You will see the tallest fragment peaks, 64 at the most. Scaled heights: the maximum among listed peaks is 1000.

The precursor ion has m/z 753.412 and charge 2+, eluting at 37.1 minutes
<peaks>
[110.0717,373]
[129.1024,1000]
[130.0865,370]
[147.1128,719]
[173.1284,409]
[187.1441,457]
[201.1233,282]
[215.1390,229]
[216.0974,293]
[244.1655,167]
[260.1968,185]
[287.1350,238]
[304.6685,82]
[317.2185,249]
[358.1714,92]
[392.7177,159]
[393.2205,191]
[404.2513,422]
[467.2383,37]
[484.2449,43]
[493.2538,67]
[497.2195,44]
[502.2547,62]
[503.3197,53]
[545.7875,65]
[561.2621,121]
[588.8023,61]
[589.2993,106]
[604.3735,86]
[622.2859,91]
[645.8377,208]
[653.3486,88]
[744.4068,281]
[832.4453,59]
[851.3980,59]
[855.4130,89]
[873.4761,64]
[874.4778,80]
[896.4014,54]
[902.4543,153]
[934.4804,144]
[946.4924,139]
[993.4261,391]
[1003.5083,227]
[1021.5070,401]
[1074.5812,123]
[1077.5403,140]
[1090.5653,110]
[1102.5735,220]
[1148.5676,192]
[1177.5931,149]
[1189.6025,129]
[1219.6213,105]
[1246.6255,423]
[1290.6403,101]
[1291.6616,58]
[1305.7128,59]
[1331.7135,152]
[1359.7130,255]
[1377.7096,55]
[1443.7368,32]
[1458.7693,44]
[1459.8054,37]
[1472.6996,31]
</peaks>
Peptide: TVSLRSEETVSGLK
Probability: 99%
Molecular formula: C63H112N18O24; Calculated monoisotopic mass: 1504.8097 Da; Explained intensity: 52%; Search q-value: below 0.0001; Protein's organism: Mus musculus; Residues the ladder does not order: T1-V2, S3-E8
Annotated peaks:
147.11,y1
260.20,y2
317.22,y3
404.25,y4
503.32,y5
604.37,y6
1305.71,y12
653.35,y12^2+
201.12,b2
902.45,b8
1003.51,b9
502.25,b9^2+
1102.57,b10
1189.60,b11
1246.63,b12
1359.71,b13
129.10,y1-H2O
130.09,y1-NH3
493.25,b9-H2O^2+
173.13,a2
1074.58,a10
1331.71,a13
744.41,parent-H2O^2+
Likely interfering peptide: TNAAAMNMGRPFPK, 2+, precursor 753.37. Ions: b2 216.10, y2 244.17, b3 287.14, b4 358.17, y7 832.45, y8 946.49, y9 1077.54, y10 1148.57, y12 1290.64

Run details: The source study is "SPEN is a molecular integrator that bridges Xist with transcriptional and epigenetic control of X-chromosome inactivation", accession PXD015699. Sample from Mus musculus. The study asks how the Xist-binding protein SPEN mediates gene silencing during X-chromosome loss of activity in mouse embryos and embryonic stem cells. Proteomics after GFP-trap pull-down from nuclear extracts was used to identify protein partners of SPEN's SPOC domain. Conditions of this sample: material: nuclear extract; extract: GFP-trap immunoprecipitate. Digest: trypsin. Acquisition: HCD on Q Exactive HF-X.